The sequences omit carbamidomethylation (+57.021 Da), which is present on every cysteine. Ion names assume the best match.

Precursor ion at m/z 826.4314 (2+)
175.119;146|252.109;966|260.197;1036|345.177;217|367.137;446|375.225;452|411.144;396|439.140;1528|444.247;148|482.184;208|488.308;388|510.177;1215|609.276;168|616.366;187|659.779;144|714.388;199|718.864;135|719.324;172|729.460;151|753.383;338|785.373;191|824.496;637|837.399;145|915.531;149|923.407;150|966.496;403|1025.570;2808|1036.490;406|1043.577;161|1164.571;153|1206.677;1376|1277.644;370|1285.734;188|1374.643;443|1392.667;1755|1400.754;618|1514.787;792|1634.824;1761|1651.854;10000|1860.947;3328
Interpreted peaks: 1651.85: p | 1025.57: y8-H2O | 1392.67: b11 | 260.20: y2 | 252.11: b2 | 1514.79: y12 | 1400.75: y11 | 375.23: y3 | 367.14: b3 | 1374.64: b11-H2O | 1036.49: b8 | 488.31: y4 | 1277.64: b10 | 753.38: b12^2 | 1285.73: y10 | 616.37: y5 | 719.32: b6-H2O | 609.28: b5 | 1043.58: y8 | 1164.57: b9 | 729.46: y6 | 923.41: b7 | 915.53: y7
Ranked matches: {"HNDNKQWLQLDLK": "99%"}
Modifications: none
Chemical formula: C73H114N22O22
Monoisotopic mass: 1650.8478 Da
Bond coverage: 11 of 12
Species: Nematostella vectensis
Precursor neutral mass: 1650.848 Da
Order taken from the database: N4-K5

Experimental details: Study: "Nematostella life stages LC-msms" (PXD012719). Sample species: Nematostella vectensis. Digestion enzyme: trypsin. The experiment used Q Exactive as its mass spectrometer. Charge deconvolution was applied to those fragments whose charge was readable.